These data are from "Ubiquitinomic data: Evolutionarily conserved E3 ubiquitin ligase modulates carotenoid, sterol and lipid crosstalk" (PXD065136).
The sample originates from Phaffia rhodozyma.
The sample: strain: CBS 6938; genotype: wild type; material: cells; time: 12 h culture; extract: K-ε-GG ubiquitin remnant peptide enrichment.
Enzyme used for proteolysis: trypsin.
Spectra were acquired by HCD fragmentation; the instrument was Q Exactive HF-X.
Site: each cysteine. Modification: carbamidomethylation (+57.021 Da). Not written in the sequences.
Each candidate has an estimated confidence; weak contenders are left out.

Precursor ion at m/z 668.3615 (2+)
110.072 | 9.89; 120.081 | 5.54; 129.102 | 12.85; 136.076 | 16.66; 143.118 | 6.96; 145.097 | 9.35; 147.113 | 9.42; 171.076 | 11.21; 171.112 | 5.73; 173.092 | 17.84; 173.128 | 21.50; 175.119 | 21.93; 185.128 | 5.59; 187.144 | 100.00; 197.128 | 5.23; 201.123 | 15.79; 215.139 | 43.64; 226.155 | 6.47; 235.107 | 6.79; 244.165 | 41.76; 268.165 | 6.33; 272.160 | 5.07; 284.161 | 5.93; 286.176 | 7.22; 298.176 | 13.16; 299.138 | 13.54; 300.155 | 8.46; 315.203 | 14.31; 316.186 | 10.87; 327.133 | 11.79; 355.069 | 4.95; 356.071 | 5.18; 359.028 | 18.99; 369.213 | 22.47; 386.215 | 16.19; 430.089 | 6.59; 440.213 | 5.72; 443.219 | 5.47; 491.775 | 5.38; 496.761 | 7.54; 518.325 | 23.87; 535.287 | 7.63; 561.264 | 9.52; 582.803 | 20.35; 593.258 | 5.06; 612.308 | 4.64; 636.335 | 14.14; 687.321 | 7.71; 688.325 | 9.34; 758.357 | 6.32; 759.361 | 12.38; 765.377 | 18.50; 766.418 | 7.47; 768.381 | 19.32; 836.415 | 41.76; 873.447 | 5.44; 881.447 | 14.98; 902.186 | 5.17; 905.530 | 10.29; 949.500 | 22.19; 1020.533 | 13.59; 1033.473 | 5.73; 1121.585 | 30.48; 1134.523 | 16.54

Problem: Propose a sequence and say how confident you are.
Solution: TLTALAETGYAPK, 99%

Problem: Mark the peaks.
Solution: 187.144 a2, 215.139 b2, 244.165 y2, 836.415 y8, 1121.585 y11, 369.213 b4-H2O, 949.500 y9, 765.377 y7, 173.092 int TA, 136.076 immonium Y, 315.203 y3, 636.335 y6, 1020.533 y10, 298.176 b3-H2O, 129.102 y1-H2O, 316.186 b3, 147.113 y1, 145.097 int TA-CO, 535.287 y5, 286.176 int LTA, 235.107 int YA, 226.155 y2-H2O, 268.165 int LTA-H2O, 185.128 int AL, 197.128 b2-H2O

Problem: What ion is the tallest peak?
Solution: m/z 187.144 is labelled a2, which refers to the first 2 residues (TL), charge 1+, minus CO.

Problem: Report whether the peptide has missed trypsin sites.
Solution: There are none.